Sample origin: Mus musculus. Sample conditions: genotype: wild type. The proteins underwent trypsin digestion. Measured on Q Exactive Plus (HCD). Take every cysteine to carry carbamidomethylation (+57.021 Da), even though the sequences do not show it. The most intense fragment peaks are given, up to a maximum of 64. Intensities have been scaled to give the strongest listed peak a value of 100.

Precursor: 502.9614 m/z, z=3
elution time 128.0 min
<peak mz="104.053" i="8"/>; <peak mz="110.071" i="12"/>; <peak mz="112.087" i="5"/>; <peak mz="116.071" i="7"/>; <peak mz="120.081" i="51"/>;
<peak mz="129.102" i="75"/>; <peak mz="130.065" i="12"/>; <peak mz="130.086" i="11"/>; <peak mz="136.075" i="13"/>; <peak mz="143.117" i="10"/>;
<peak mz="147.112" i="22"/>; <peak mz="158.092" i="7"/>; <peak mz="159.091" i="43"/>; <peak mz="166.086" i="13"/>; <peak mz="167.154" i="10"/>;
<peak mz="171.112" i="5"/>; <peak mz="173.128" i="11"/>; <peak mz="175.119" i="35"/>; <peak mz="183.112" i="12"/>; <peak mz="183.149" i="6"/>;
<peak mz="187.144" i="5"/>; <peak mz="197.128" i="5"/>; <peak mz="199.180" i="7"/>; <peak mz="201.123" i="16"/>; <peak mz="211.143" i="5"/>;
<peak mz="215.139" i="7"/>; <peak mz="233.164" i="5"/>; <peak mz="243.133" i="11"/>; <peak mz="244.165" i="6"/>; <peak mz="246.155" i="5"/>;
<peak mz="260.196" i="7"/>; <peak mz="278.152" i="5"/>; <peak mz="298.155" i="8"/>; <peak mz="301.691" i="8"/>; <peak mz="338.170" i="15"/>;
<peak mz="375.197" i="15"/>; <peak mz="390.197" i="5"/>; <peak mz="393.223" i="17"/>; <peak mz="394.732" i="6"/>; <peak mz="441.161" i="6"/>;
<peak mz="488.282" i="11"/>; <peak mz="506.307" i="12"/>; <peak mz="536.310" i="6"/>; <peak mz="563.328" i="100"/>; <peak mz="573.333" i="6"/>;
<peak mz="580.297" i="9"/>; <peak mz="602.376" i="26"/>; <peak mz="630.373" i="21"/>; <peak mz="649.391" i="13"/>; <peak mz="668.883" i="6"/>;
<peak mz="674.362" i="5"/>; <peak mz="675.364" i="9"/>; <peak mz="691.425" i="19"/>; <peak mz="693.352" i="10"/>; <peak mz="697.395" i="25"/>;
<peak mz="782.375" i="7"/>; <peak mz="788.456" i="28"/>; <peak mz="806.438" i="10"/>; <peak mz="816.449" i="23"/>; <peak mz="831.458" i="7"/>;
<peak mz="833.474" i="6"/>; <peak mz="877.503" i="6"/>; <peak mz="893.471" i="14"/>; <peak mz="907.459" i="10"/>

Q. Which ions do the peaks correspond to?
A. 175.119 (y1), 246.155 (y2), 393.223 (y3), 506.307 (y4), 563.328 (y5), 691.425 (y6), 877.503 (y7), 668.883 (y11(2+)), 697.395 (y12(2+)), 171.112 (b2), 630.373 (b6), 816.449 (b7), 158.092 (y1-NH3), 143.117 (a2), 602.376 (a6), 788.456 (a7), 112.087 (imm(R-NH3)), 120.081 (imm(F)), 159.091 (imm(W))

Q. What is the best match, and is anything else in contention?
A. LGFRGVWKGLFAR
Probability correct: 99%
Also possible: nothing close

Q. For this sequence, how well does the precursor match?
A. That is an error of +0.3 ppm, since the calculated m/z is 502.9613.

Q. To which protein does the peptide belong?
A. Solute carrier family 25 member 3 (Slc25a3, Q8VEM8), residues 301 to 313.

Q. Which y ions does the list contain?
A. y1, y2, y3, y4, y5, y6, y7, y11 and y12.

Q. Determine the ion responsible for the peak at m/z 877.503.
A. The peak at m/z 877.503 is y7: the last 7 residues (WKGLFAR), charge 1+.